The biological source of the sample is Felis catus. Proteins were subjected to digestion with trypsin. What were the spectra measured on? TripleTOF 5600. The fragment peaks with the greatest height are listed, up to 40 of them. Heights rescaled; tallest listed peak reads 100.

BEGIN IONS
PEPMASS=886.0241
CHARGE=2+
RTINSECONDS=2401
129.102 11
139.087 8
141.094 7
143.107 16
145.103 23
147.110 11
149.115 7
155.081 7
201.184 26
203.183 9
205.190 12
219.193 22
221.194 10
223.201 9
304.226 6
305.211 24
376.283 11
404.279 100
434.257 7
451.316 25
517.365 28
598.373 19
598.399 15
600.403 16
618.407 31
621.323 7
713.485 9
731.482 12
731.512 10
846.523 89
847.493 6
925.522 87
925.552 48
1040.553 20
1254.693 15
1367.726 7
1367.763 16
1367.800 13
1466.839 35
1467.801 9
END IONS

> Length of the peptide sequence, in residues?
10 residues long.

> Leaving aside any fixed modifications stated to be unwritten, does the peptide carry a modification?
Yep: an iTRAQ 8-plex tag on the N-terminus and an iTRAQ 8-plex tag on K10.

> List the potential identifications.
(itraq8)-VLTIDPTEFK(itraq8)
Confidence in the match: near certain, 99%

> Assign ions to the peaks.
intact tag	305.211
a1+	376.283
b1+	404.279
y1+	451.316
b2+	517.365
b3-H2O+	600.403
b3+	618.407
b4-H2O+	713.485
b4+	731.482
b5+	846.523
y5+	925.522
b6-H2O+	925.552
y6+	1040.553
y8+	1254.693
y9+	1367.763

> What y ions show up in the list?
y1, y5, y6, y8 and y9.

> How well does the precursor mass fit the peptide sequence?
Theoretical m/z 886.0267; mass error -2.9 ppm.

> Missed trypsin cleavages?
No, none.